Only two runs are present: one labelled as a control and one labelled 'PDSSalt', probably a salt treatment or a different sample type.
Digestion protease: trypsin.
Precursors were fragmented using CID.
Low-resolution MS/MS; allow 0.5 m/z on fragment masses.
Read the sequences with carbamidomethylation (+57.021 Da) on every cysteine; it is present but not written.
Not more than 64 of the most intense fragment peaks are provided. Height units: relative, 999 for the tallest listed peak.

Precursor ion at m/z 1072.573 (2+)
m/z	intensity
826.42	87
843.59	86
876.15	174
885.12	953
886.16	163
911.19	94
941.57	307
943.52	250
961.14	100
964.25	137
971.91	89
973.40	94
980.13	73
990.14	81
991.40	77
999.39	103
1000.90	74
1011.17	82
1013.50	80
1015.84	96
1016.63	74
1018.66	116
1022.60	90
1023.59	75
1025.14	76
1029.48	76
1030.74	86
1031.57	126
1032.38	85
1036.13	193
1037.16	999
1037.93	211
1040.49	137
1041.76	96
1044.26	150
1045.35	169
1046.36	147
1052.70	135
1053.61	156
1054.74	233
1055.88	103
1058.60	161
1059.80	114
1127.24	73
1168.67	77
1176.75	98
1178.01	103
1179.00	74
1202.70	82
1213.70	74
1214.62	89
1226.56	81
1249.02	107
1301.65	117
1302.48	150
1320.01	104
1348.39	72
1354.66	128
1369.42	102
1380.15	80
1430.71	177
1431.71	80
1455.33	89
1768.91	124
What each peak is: b8+ (843.59), y17++ (885.12), y18++ (941.57), y8+ (943.52), y9-H2O+ (1040.49), y9+ (1058.60), y9+ 13C (1059.80), y11+ (1214.62), y12+ (1301.65), y13+ (1430.71), y13+ 13C (1431.71), y17+ (1768.91)
Call: VYLPAGIESGVDGQIWQLAK
ID confidence: 90%
PTMs: none
Theoretical neutral mass: 2143.1314 Da
Neutral mass: 2143.131 Da
Order not shown by the fragments: V1-Y2, P4-I7, G10-V11, G13-K20